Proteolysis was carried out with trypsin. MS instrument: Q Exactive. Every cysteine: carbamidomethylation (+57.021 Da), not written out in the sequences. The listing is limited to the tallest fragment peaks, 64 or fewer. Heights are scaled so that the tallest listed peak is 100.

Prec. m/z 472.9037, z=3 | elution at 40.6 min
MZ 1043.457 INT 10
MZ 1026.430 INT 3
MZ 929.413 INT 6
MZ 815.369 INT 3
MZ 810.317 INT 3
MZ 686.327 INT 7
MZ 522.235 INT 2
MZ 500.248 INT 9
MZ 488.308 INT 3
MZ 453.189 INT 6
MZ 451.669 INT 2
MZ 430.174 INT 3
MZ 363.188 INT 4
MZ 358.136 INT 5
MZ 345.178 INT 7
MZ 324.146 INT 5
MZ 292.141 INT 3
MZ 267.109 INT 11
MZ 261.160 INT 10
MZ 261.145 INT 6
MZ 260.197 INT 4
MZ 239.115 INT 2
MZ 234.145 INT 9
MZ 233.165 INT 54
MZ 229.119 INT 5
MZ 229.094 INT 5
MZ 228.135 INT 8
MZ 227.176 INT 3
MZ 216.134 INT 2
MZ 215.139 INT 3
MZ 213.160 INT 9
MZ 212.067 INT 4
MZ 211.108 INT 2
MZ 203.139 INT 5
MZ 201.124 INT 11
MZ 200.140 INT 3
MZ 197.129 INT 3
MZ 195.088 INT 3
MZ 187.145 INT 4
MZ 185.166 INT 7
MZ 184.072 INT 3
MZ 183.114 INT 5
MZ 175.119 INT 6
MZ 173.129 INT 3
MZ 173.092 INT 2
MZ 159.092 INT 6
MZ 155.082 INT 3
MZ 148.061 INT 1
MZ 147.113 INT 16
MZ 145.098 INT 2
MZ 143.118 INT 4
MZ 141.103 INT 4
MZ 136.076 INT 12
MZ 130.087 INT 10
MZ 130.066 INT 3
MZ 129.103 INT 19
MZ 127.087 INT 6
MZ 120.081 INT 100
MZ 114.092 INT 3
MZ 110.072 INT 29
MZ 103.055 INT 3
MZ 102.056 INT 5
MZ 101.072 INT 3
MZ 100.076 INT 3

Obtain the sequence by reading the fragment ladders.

The precursor m/z of 472.9037 at charge 3+ translates to a neutral mass of 1415.689 Da.

Take water plus a proton (19.018) as the start and read the y series from the C-terminus:
y1 147.113: +128.095 = K
y2 234.145: +87.032 = S
y3 363.188: +129.043 = E
y4 500.248: +137.060 = H
y5 686.327: +186.079 = W
y6 815.369: +129.042 = E
y7 929.413: +114.044 = N
y8 1043.457: +114.044 = N
From the final y ion to the full peptide (MH+): 373.24 = a gap, left open

From these steps alone: (373.24 Da)NNEWHESK.

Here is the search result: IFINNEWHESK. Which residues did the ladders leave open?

373.24 Da is IFI, whose residues add up to 373.237.
The peptide's calculated mass is 1415.683 Da.

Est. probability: 99%
Matched peaks: immonium E (102.056) | immonium H (110.072) | immonium F (120.081) | y1-H2O (129.103) | y1-NH3 (130.087) | y1 (147.113) | immonium W (159.092) | y3-H2O^2 (173.092) | internal-IN-CO (200.140) | y2-H2O (216.134) | internal-IN (228.135) | internal-NN (229.094) | a2 (233.165) | y2 (234.145) | internal-HE-CO (239.115) | b2 (261.160) | internal-HE (267.109) | internal-WH (324.146) | y3-H2O (345.178) | internal-NNE (358.136) | y3 (363.188) | internal-NEW (430.174) | internal-EWH (453.189) | y4 (500.248) | y8^2 (522.235) | y5 (686.327) | y6 (815.369) | y7 (929.413) | y8-NH3 (1026.430) | y8 (1043.457)